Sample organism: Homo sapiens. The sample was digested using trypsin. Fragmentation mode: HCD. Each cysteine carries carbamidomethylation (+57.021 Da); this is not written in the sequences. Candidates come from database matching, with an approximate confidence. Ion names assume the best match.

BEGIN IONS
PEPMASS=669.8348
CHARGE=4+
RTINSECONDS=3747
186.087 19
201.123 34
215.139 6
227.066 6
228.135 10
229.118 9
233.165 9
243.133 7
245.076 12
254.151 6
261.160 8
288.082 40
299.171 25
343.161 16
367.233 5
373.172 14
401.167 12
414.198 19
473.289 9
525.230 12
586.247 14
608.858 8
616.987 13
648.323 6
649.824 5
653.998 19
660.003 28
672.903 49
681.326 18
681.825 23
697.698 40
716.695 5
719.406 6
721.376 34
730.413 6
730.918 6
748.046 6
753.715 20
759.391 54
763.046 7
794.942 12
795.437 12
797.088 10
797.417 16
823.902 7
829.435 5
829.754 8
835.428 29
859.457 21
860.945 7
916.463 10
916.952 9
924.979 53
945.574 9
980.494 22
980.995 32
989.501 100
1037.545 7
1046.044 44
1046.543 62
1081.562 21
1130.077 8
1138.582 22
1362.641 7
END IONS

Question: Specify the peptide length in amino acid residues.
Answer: Residue count: 22.

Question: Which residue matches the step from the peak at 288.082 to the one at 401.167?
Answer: The separation is 113.085, consistent with leucine or isoleucine (L/I) at residue mass 113.084.

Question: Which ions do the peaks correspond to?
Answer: y6 (719.406) | y8 +LI (945.574) | y8(2+) (473.289) | y10(2+) +RD (608.858) | y11(2+) +K (672.903) | y12(2+) +D (730.413) | y13(2+) +E (794.942) | y14(2+) +E (859.457) | y15(2+) +M (924.979) | y15(3+) (616.987) | y16(2+) +E (989.501) | y16(3+) (660.003) | y17(2+) +I (1046.044) | y17(3+) (697.698) | y18(2+) +A (1081.562) | y18(3+) (721.376) | y19(2+) +N (1138.582) | y19(3+) (759.391) | y20(3+) +I (797.088) | y21(3+) +D (835.428) | b2 +(+43.01)-ED (288.082) | b3 +I (401.167) | b5 +NA (586.247) | y15-NH3(2+) (916.463) | y16-H2O(2+) (980.494) | y16-NH3(2+) (980.995) | y19-NH3(2+) (1130.077) | b6-H2O (681.326) | a3 (373.172) | internal-NA (186.087) | internal-IS (201.123) | internal-IE-CO (215.139) | internal-ED-H2O (227.066) | internal-IN (228.135) | internal-DI (229.118) | internal-IE (243.133) | internal-ED (245.076) | internal-INA (299.171) | internal-DIN (343.161) | internal-DINA (414.198) | y12(2+)+i (730.918) | y13(2+)+i (795.437) | y20(3+)+i (797.417) | y17(2+)+i (1046.543)

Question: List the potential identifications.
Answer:
1. (+43.01)-EDINAIEMEEDKRDLISREISK	99%

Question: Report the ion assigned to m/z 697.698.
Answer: The peak at m/z 697.698 is y17(3+): the last 17 residues (IEMEEDKRDLISREISK), charge 3+.

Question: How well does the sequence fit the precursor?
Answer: Error +1.1 ppm vs. calculated m/z 669.8341.